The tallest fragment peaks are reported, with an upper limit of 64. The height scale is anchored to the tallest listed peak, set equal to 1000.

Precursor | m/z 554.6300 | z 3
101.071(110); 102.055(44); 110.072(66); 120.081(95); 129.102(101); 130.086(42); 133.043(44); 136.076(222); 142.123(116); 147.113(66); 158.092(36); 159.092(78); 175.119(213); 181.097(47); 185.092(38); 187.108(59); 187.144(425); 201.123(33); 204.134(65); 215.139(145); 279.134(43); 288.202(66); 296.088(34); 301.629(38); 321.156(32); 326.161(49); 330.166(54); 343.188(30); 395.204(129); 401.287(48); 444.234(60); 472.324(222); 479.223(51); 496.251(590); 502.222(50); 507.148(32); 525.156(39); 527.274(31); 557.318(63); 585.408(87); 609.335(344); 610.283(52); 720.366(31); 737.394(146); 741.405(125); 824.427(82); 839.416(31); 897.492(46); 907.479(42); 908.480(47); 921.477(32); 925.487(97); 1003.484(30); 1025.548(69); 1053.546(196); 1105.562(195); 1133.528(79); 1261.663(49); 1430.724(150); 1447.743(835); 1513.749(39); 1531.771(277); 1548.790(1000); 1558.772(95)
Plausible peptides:
- ITWRPSPSQITGYR (prob. 99%)
Modified residues: none | Formula: C75H116N22O21 | Calculated monoisotopic mass: 1660.8685 Da | Intensity explained: 76% | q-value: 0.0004 | Residues whose order the peaks leave open: P5-S6, G12-Y13
Explained peaks:
y1: 175.119
y3: 395.204
y4: 496.251
y5: 609.335
y6: 737.394
y7: 824.427
y8: 921.477
y10: 1105.562
y11: 1261.663
y12: 1447.743
y13: 1548.790
b2: 215.139
b4: 557.318
b6: 741.405
b8: 925.487
b9: 1053.546
b9 2+: 527.274
y1-NH3: 158.092
y2-NH3: 321.156
y4-NH3: 479.223
y6-NH3: 720.366
y12-NH3: 1430.724
y13-NH3: 1531.771
b8-H2O: 907.479
a2: 187.144
a8: 897.492
a9: 1025.548
int PS: 185.092
int WR: 343.188
int TWR: 444.234
immonium Q: 101.071
immonium Y: 136.076
immonium W: 159.092
b8-H2O isotope: 908.480

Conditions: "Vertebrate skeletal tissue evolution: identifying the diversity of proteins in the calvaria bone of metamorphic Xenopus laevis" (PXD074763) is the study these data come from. The sample comes from Xenopus laevis. Sample conditions: material: calvaria bone (frontoparietal); time: stage NF60 (metamorphic tadpole). Enzyme: trypsin. Mass spectrometer: Q Exactive HF-X. Processing: isotope clusters collapsed and converted to charge 1; other peaks left as measured.